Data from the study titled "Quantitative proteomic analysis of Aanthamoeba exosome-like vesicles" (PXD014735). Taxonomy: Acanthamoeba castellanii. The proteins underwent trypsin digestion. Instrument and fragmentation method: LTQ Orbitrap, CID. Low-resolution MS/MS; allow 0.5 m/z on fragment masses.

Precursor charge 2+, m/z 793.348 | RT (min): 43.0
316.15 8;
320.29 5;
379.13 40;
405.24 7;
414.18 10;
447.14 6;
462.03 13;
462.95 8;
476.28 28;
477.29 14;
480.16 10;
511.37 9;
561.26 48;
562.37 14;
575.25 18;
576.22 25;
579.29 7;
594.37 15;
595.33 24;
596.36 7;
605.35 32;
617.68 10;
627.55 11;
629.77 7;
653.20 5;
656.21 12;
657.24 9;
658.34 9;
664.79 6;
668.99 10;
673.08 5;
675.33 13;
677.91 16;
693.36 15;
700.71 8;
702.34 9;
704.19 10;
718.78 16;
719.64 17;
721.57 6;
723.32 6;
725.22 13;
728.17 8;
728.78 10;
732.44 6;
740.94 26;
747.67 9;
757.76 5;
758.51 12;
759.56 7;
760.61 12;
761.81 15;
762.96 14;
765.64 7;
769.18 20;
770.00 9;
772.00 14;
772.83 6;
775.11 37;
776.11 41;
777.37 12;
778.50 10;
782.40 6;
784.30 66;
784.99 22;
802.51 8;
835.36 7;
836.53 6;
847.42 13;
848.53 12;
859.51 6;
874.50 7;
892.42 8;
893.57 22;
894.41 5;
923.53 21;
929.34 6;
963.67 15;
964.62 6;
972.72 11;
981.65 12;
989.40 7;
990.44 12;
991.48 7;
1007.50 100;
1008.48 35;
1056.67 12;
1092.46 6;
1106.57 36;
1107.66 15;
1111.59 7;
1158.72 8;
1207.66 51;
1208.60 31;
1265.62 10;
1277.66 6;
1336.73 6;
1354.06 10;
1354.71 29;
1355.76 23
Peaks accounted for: 405.24 [y3], 476.28 [y4], 605.35 [y5], 847.42 [y7], 1007.50 [y8], 1106.57 [y9], 1207.66 [y10], 1354.71 [y11], 677.91 [y11²⁺], 379.13 [b3], 480.16 [b4], 579.29 [b5], 989.40 [y8-H2O], 990.44 [y8-NH3], 1336.73 [y11-H2O], 561.26 [b5-H2O], 1092.46 [b9-H2O], 784.30 [precursor-H2O²⁺], 562.37 [b5-H2O 13C], 991.48 [y8-NH3 13C], 1008.48 [y8 13C], 1107.66 [y9 13C], 1208.60 [y10 13C], 1355.76 [y11 13C]
Suggested sequence: C[Carbamidomethyl]AFTVC[Carbamidomethyl]ELEAEEK (0.99)
Calculated monoisotopic mass: 1584.6800 Da; Intensity explained: 42%; Protein's organism: Acanthamoeba castellanii; Stretches of unproven order: C1-A2, E7-L8, E11-K13